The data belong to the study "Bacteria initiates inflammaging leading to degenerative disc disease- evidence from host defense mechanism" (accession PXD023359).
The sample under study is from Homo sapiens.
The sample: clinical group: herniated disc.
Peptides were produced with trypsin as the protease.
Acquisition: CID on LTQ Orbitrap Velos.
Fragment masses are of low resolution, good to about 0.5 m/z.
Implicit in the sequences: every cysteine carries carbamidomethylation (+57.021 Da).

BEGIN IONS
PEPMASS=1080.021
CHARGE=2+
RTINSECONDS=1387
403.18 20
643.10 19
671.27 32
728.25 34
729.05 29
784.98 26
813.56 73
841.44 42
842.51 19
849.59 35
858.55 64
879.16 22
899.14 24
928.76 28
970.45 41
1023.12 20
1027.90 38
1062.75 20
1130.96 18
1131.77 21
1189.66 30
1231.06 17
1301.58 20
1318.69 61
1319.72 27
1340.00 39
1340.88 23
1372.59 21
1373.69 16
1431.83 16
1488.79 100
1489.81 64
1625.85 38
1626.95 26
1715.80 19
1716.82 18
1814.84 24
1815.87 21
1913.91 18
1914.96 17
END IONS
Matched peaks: 858.55 -> y8, 1189.66 -> y11 +DSE, 1318.69 -> y12 +E, 1431.83 -> y13 +I, 1488.79 -> y14 +G, 1625.85 -> y15 +H, 813.56 -> y15++, 879.16 -> y16++ +M, 928.76 -> y17++ +V, 403.18 -> b3 +CE[Methyl]V, 671.27 -> b5 +MH, 728.25 -> b6 +G, 841.44 -> b7 +I, 970.45 -> b8 +E, 1301.58 -> b11 +DSE, 1372.59 -> b12 +A, 1715.80 -> b15 +TLE, 1814.84 -> b16 +V, 1913.91 -> b17 +V, 784.98 -> b14-H2O++, 842.51 -> b7 isotope, 1319.72 -> y12 isotope, 1373.69 -> b12 isotope, 1489.81 -> y14 isotope, 1626.95 -> y15 isotope, 1716.82 -> b15 isotope, 1815.87 -> b16 isotope, 1914.96 -> b17 isotope
Match: CE[Methyl]VMHGIEDSEATLEVVVK
Reliability: 90%
PTMs: methylation on E2; Elemental formula: C91H151N23O33S2; Theoretical neutral mass: 2158.0286 Da; Explained intensity: 76%; Backbone bonds with an ion: 12 of 18; Protein's organism: Homo sapiens; Measured neutral mass: 2158.027 Da